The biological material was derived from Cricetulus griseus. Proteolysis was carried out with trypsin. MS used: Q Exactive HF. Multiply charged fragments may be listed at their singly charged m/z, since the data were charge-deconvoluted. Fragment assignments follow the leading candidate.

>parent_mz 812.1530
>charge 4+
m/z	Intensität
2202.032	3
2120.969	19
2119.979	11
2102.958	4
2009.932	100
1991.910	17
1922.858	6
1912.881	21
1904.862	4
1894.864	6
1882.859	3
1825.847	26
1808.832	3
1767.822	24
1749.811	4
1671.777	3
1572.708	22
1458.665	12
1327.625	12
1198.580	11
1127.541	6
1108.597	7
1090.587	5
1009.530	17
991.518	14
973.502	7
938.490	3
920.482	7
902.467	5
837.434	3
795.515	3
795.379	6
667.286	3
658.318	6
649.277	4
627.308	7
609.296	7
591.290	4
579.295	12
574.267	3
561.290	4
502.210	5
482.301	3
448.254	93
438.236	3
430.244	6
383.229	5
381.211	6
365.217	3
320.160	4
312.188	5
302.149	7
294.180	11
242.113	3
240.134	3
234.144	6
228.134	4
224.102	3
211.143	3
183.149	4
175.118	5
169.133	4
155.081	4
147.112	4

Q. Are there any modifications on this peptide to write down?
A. Negative.

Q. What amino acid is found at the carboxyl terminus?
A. K, lysine.

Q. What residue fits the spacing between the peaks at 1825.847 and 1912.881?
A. The match is serine (S): gap 87.034, residue mass 87.032.

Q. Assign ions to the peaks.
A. 147.11 = y1, 234.14 = y2, 381.21 = y3, 658.32 = y6, 1127.54 = y10, 1198.58 = y11, 1327.63 = y12, 1458.67 = y13, 1572.71 = y14, 1671.78 = y15, 1825.85 = y17, 1912.88 = y18, 2009.93 = y19, 627.31 = b6, 938.49 = b9, 1009.53 = b10, 1108.60 = b11, 1808.83 = y17-NH3, 1894.86 = y18-H2O, 1991.91 = y19-H2O, 2119.98 = y20-H2O, 2120.97 = y20-NH3, 240.13 = b2-H2O, 920.48 = b9-H2O, 991.52 = b10-H2O, 1090.59 = b11-H2O, 155.08 = GP internal, 183.15 = PL-CO internal, 211.14 = PL internal, 224.10 = GPS-H2O internal, 228.13 = VQ internal, 242.11 = GPS internal, 294.18 = PLT-H2O internal, 312.19 = PLT internal, 383.23 = PLTA internal, 438.24 = PSGPV internal

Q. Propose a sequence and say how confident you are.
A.
* EKGPSQPLTAVQPSGPVNMEASRPEGGYFSK	99%

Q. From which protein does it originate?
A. A-kinase anchor protein 2 isoform X6 (Palm2akap2, A0A9J7FIZ3), residues 1092 to 1122; number of other genes with the same peptide: 1.